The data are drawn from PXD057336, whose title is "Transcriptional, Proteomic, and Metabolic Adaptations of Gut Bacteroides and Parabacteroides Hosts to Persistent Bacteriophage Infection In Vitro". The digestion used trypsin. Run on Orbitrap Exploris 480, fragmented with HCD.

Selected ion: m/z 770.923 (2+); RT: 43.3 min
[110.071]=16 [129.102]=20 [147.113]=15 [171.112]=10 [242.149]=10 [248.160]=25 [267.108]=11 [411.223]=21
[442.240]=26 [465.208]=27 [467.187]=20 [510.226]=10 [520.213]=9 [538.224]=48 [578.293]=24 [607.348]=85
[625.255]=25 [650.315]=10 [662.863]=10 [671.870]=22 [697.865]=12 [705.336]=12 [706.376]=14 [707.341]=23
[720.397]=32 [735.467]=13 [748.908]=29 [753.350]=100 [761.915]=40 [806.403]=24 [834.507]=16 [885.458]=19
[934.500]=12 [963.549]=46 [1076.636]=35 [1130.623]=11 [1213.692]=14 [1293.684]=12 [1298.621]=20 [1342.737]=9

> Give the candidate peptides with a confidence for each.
{"TPEHIEVKPVYTK": "99%"}

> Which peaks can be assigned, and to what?
110.07 immonium H, 129.10 y1-H2O, 147.11 y1, 171.11 a2, 248.16 y2, 267.11 internal EH, 411.22 y3, 465.21 b4, 578.29 b5, 607.35 y5, 662.86 y11-H2O++, 671.87 y11++, 697.87 b12++, 707.34 b6, 720.40 y12++, 761.92 prec-H2O++, 806.40 b7, 834.51 y7, 934.50 b8, 963.55 y8, 1076.64 y9, 1130.62 b10, 1213.69 y10, 1293.68 b11, 1342.74 y11